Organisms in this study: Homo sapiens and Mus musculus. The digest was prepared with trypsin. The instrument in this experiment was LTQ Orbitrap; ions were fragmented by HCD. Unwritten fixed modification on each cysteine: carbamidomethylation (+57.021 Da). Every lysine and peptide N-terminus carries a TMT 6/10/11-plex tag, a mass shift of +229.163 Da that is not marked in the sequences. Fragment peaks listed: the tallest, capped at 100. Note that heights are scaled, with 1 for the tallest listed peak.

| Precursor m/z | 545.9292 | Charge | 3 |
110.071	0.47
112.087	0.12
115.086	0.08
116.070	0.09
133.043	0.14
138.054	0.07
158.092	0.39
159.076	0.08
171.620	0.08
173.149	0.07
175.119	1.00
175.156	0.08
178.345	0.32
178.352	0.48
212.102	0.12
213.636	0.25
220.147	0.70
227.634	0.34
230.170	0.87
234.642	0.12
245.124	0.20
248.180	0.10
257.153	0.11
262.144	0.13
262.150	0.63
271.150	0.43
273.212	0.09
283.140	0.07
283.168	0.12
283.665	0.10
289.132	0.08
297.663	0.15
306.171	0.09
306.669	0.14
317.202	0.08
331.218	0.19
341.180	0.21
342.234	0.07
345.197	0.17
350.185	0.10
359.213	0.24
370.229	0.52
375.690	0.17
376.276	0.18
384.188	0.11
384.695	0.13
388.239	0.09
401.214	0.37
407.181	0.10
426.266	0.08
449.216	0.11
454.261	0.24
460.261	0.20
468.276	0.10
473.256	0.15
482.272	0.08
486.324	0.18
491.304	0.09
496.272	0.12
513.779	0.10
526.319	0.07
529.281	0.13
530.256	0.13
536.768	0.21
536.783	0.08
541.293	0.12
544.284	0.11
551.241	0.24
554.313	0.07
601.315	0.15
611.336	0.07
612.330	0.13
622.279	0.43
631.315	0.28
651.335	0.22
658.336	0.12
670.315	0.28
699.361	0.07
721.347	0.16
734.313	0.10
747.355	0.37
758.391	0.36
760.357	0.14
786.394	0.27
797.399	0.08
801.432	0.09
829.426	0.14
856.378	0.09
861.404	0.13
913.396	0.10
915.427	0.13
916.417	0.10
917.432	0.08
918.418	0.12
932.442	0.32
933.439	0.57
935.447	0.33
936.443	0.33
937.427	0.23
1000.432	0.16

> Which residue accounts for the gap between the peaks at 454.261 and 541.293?
Here the gap is 87.032, a match for serine (S) with its residue mass of 87.032.

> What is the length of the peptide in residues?
14 residues long.

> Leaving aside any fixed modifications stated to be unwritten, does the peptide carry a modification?
No modification to report.

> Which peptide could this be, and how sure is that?
SHSASSEVASSDSR (prob. 0.99)

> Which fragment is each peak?
ion	m/z
immonium H	110.071
immonium R-NH3	112.087
y_1-NH3	158.092
y_1	175.119
b_2^2	227.634
cleaved tag	230.170
y_2-NH3	245.124
b_3-H2O^2	262.144
y_2	262.150
b_3^2	271.150
b_4-H2O^2	297.663
b_4^2	306.669
b_1	317.202
b_5-H2O^2	341.180
b_5^2	350.185
b_6-H2O^2	384.695
a_2	426.266
b_7-H2O^2	449.216
b_2	454.261
b_3	541.293
y_5	551.241
b_4	612.330
y_6	622.279
b_5	699.361
y_7	721.347
b_6	786.394
y_9	937.427

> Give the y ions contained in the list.
y1, y2, y5, y6, y7 and y9.

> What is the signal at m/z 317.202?
The ion b_1 accounts for m/z 317.202: the first residue (S), charge 1+.